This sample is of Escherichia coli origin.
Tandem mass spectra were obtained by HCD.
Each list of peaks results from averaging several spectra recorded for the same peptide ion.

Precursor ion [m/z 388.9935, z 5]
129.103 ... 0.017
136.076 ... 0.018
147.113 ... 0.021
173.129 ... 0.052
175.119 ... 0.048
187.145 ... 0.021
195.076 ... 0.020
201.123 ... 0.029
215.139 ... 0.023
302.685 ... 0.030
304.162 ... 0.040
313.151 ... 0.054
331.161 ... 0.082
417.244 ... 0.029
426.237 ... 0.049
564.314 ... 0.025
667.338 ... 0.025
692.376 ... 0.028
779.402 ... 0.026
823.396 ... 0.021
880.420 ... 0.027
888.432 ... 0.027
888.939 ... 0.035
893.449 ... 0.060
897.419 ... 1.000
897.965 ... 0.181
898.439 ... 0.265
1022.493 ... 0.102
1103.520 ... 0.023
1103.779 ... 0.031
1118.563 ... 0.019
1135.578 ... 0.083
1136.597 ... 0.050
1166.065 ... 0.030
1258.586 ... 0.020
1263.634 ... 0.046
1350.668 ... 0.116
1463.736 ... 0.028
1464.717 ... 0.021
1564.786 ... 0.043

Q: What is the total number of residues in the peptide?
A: 17 amino acid residues.

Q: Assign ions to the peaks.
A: 175.119: y1 +R, 304.162: y2 +E, 417.244: y3 +I, 564.314: y4 +F, 692.376: y6 +GA, 779.402: y7 +S, 893.449: y8 +N, 1022.493: y9 +E, 1135.578: y10 +L, 1263.634: y11 +Q, 1350.668: y12 +S, 1463.736: y13 +L, 1564.786: y14 +T, 888.939: y16-NH3 2+, 313.151: b3-CH4SO, 331.161: int(TQT), 1136.597: y10 iso1, 1464.717: y13 iso1

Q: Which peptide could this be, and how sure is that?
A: M(ox)TQTLSQLENSGAFIER
Confidence: almost certain, 99%

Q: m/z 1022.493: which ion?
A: The ion y9 accounts for m/z 1022.493: the last 9 residues (ENSGAFIER), charge 1+.

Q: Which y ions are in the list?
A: y1, y2, y3, y4, y6, y7, y8, y9, y10, y11, y12, y13 and y14.